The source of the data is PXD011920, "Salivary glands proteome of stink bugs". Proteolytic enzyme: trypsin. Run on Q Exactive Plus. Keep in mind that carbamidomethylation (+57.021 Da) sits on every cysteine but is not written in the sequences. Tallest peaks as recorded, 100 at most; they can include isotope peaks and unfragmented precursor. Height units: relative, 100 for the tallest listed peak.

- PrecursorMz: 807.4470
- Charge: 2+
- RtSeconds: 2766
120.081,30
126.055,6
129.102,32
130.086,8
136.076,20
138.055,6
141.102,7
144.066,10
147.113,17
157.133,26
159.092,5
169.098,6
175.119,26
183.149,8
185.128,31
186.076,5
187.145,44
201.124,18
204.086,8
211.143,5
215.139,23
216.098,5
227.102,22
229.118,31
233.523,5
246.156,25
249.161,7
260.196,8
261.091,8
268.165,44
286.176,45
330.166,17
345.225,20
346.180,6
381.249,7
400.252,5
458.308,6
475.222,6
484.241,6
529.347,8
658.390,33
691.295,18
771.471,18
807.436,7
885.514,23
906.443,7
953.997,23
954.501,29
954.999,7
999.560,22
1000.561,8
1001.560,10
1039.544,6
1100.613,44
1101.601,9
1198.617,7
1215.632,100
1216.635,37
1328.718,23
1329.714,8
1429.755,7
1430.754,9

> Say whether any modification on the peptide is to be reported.
No, none.

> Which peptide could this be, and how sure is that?
- ALTIDTNNIEALVAR [99%]

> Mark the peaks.
157.133	a2
175.119	y1
185.128	b2
187.145	internal LT-CO
201.124	internal ID-CO
215.139	internal LT
216.098	internal TN
229.118	internal ID
246.156	y2
268.165	b3-H2O
286.176	b3
330.166	internal TID
345.225	y3
381.249	b4-H2O
458.308	y4
529.347	y5
658.390	y6
771.471	y7
885.514	y8
999.560	y9
1000.561	y9 iso1
1001.560	y9 iso2
1100.613	y10
1198.617	y11-NH3
1215.632	y11
1216.635	y11 iso1
1328.718	y12
1329.714	y12 iso1
1429.755	y13
1430.754	y13 iso1

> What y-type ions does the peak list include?
y1, y2, y3, y4, y5, y6, y7, y8, y9, y10, y11, y12 and y13.

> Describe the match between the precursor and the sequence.
The error is +0.6 ppm, given a calculated m/z of 807.4465.

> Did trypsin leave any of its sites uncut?
None.

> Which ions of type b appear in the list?
b2 and b3.